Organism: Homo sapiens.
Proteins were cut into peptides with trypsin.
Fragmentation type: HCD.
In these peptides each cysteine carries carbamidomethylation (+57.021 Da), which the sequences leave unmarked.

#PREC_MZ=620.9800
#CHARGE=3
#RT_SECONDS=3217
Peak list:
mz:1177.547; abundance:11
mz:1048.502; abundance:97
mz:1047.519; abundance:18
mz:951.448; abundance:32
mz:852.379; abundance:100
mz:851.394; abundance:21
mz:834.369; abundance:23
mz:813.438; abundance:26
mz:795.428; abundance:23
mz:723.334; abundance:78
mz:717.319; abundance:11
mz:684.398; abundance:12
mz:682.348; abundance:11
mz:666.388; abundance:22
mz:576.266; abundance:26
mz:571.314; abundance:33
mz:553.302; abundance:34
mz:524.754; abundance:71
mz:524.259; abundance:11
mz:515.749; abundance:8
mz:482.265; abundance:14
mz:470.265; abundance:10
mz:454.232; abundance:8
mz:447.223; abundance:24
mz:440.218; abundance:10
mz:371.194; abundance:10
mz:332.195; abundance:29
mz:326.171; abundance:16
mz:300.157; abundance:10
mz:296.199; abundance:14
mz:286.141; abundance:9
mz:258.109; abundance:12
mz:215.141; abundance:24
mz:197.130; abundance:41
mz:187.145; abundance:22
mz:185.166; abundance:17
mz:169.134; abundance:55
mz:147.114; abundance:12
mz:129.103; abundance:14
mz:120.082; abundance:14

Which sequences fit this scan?
LTVADALEPVQ[+0.9840]FEDGQK - fairly high

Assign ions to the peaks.
852.379 → y7
1048.502 → y9
723.334 → y6
524.754 → y9++
197.130 → b2-H2O
553.302 → b6-H2O
571.314 → b6
951.448 → y8
332.195 → y3
576.266 → y5
813.438 → b8
447.223 → y4
215.141 → b2
834.369 → y7-H2O
795.428 → b8-H2O
187.145 → a2
666.388 → b7-H2O
326.171 → int EPV
296.199 → b3-H2O
129.103 → y1-H2O
482.265 → b5-H2O
120.082 → imm F
684.398 → b7
147.114 → y1
258.109 → int ADA
1177.547 → y10
717.319 → int PVQ[+0.9840]FED
371.194 → int ADAL
300.157 → int DAL
286.141 → int VAD
515.749 → y9-H2O++

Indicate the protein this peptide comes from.
cAMP-dependent protein kinase type I-alpha regulatory subunit (PRKAR1A, P10644), residues 265 to 281.

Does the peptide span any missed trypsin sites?
None present.

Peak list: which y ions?
y1, y3, y4, y5, y6, y7, y8, y9 and y10.